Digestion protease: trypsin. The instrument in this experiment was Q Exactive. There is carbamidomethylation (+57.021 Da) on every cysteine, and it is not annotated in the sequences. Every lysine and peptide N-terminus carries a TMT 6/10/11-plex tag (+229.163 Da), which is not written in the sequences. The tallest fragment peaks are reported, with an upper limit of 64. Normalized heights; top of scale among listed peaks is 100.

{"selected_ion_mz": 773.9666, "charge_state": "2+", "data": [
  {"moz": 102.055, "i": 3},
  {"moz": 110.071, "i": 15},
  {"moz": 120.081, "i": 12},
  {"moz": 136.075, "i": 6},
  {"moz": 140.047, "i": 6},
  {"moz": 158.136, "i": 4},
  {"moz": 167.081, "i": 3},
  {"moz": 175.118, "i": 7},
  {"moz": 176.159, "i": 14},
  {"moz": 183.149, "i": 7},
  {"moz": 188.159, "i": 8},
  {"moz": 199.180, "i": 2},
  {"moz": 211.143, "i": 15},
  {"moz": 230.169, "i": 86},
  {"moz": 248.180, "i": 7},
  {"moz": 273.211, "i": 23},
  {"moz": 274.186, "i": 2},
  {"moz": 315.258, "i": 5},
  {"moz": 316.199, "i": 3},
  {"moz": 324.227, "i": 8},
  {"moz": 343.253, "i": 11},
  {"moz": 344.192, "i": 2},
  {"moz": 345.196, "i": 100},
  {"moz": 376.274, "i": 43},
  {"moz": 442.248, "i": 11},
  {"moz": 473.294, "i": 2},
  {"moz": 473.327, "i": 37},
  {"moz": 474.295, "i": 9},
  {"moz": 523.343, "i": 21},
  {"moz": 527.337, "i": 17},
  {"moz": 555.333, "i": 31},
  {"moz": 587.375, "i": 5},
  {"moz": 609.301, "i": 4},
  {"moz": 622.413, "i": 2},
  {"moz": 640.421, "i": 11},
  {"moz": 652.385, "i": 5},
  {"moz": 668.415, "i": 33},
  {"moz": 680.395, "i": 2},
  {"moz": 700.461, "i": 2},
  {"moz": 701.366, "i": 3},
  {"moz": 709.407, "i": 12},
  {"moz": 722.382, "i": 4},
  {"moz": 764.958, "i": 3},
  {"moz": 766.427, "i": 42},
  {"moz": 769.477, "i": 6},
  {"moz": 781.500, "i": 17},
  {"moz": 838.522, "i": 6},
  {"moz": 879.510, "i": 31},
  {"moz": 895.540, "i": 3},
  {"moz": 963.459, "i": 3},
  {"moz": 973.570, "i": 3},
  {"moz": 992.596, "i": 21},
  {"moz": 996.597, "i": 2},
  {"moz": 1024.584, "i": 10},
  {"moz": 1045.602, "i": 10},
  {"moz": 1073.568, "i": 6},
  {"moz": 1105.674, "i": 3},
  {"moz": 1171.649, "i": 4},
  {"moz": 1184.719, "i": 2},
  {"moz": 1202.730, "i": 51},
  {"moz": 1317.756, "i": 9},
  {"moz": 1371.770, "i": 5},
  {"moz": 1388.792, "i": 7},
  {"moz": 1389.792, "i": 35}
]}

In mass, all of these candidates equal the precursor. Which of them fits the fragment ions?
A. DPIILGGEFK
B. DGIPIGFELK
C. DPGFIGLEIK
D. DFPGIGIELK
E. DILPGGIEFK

(A)
In terms of matched b and y ions, the counts are 18 for A, 4 for B, 6 for C, 4 for D and 10 for E.

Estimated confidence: very high
Annotation:
- 376.274: y1 +K
- 523.343: y2 +F
- 652.385: y3 +E
- 709.407: y4 +G
- 766.427: y5 +G
- 879.510: y6 +L
- 992.596: y7 +I
- 1105.674: y8 +I
- 1202.730: y9 +P
- 345.196: b1 +D
- 442.248: b2 +P
- 555.333: b3 +I
- 668.415: b4 +I
- 781.500: b5 +L
- 838.522: b6 +G
- 895.540: b7 +G
- 1024.584: b8 +E
- 1171.649: b9 +F
- 1184.719: y9-H2O
- 527.337: a3
- 640.421: a4
- 764.958: p-H2O++
- 183.149: int(PI-CO)
- 211.143: int(PI)
- 324.227: int(PII)
- 102.055: E immonium
- 120.081: F immonium
- 230.169: cleaved tag